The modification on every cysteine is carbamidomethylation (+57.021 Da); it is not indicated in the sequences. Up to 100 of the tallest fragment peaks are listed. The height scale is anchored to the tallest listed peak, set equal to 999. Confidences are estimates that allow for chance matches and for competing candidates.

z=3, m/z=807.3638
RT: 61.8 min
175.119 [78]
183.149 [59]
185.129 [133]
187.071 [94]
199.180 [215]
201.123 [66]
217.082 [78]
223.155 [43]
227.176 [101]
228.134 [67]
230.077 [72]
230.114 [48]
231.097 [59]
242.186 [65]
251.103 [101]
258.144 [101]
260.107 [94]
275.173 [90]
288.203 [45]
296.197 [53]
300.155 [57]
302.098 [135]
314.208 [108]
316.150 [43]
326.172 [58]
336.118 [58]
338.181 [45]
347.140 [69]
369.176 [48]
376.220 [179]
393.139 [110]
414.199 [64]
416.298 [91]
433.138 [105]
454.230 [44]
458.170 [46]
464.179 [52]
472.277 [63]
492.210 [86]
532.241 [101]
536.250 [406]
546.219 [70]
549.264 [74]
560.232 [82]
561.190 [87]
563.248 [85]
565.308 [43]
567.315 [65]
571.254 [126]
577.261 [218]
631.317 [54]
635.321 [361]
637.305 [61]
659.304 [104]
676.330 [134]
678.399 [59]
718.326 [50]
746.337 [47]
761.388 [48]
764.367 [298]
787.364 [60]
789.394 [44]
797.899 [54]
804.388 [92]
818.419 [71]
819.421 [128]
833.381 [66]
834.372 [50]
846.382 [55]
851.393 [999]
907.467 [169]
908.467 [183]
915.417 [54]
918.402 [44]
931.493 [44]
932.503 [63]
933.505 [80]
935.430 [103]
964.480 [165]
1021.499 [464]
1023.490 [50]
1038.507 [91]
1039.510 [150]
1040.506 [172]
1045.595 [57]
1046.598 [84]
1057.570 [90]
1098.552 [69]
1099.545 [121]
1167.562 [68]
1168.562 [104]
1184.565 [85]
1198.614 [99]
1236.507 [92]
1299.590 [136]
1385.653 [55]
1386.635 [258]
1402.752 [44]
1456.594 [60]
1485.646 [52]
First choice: AIDNYVQMGEDYGLSEVCTQK
Chance of being right: 99%
Molecular formula: C102H158N26O38S2
Mass error: +1.0 ppm
Explained intensity: 55%
Protein: Fatty acid synthase (PSYICH_LOCUS15116, A0A9P0DBQ1)
Location: 2328-2348
Protein's organism: Psylliodes chrysocephalus
What each peak is:
| m/z | ion |
|---|---|
| 185.129 | b2 |
| 187.071 | internal-GE |
| 201.123 | internal-LS |
| 217.082 | internal-SE |
| 228.134 | internal-VQ |
| 230.077 | internal-DN |
| 230.114 | internal-TQ |
| 258.144 | y2-NH3 |
| 260.107 | internal-QM |
| 275.173 | y2 |
| 300.155 | b3 |
| 302.098 | internal-GED |
| 316.150 | internal-SEV |
| 336.118 | internal-DYG |
| 376.220 | y3 |
| 393.139 | internal-DNY |
| 414.199 | b4 |
| 433.138 | internal-MGED |
| 492.210 | internal-DNYV |
| 536.250 | y4 |
| 549.264 | a5 |
| 560.232 | b5-NH3 |
| 577.261 | b5 |
| 635.321 | y5 |
| 659.304 | b6-NH3 |
| 676.330 | b6 |
| 764.367 | y6 |
| 787.364 | b7-NH3 |
| 804.388 | b7 |
| 833.381 | y7-H2O |
| 834.372 | y7-NH3 |
| 851.393 | y7 |
| 918.402 | b8-NH3 |
| 935.430 | b8 |
| 964.480 | y8 |
| 1021.499 | y9 |
| 1184.565 | y10 |
| 1236.507 | b11 |
| 1299.590 | y11 |
| 1456.594 | b13 |
| 1485.646 | y13 |
Probable co-eluting peptide: IISMQMGGDLGAVYR [z=2] - y1 175.119, b2 227.176, b3 314.208, y2 338.181, y5 565.308, y9 907.467, y10 1038.507

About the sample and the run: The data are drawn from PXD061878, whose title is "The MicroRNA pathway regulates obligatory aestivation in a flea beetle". Organism of origin: Psylliodes chrysocephalus. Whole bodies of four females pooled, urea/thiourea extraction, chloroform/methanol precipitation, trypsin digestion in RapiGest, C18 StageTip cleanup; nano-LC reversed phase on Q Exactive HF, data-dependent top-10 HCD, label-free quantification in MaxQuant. The sample: material: whole body, adult females (pool of 4). Proteolysis: trypsin. The data were collected using HCD fragmentation.